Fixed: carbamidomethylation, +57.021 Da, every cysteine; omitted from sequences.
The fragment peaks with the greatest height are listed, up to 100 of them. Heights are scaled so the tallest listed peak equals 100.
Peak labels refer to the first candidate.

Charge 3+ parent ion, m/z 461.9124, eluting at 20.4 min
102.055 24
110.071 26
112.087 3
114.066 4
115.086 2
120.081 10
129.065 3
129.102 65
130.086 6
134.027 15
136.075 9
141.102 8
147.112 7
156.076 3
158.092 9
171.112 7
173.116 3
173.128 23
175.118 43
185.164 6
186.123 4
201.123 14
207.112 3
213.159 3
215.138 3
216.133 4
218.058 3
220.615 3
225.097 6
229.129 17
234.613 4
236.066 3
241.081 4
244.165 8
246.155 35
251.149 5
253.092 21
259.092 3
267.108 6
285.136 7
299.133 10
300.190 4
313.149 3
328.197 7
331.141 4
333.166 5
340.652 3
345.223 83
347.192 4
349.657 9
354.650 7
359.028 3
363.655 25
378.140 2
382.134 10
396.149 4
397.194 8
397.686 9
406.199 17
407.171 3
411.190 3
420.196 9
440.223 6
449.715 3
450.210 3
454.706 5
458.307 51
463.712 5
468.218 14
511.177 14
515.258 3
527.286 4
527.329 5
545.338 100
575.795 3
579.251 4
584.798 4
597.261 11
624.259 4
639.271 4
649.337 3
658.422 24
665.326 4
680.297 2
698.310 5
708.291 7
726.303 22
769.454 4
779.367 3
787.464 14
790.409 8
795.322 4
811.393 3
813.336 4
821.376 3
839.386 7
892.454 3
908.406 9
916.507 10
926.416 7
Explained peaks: 545.34 [y(5)], 345.22 [y(3)], 458.31 [y(4)], 175.12 [y(1)], 246.16 [y(2)], 110.07 [immonium H], 363.66 [b(6)++], 102.06 [immonium E], 658.42 [y(6)], 173.13 [int. LS-CO], 726.30 [b(6)], 253.09 [int. DH], 229.13 [y(2)-NH3], 201.12 [int. LS], 511.18 [int. DHEE], 468.22 [b(4)], 787.46 [y(7)], 597.26 [b(5)], 382.13 [int. DHE], 916.51 [y(8)], 299.13 [b(5)++], 158.09 [y(1)-NH3], 420.20 [b(7)++], 908.41 [b(8)-H2O], 926.42 [b(8)], 708.29 [b(6)-H2O], 839.39 [b(7)], 171.11 [int. VA], 328.20 [y(3)-NH3], 354.65 [b(6)-H2O++], 440.22 [a(4)], 267.11 [int. HE], 185.16 [int. LV-CO], 225.10 [int. DH-CO], 527.33 [y(5)-H2O], 463.71 [b(8)++], 698.31 [a(6)], 454.71 [b(8)-H2O++], 527.29 [y(9)++], 216.13 [b(2)], 241.08 [int. EE-H2O], 579.25 [b(5)-H2O], 300.19 [int. SLV], 396.15 [int. HEE], 234.61 [b(4)++], 584.80 [y(10)++], 769.45 [y(7)-H2O], 450.21 [b(4)-H2O], 259.09 [int. EE], 313.15 [b(3)-H2O], 575.80 [y(10)-H2O++], 411.19 [b(7)-H2O++], 173.12 [y(3)++], 811.39 [a(7)], 213.16 [int. LV], 112.09 [immonium R-NH3], 821.38 [b(7)-H2O], 378.14 [int. HEE-H2O]
Peptide matches:
* SKDHEELSLVAR [99%]
PTMs: none | Molecular formula: C58H98N18O21 | Monoisotopic mass: 1382.7154 Da | Precursor error: -0.0 ppm | Explained intensity: 73% | Cleavages seen: 10 of 11 | Residues the ladder does not order: S1-K2

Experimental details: Proteolytic enzyme: trypsin. Mass spectrometer: Q Exactive HF-X.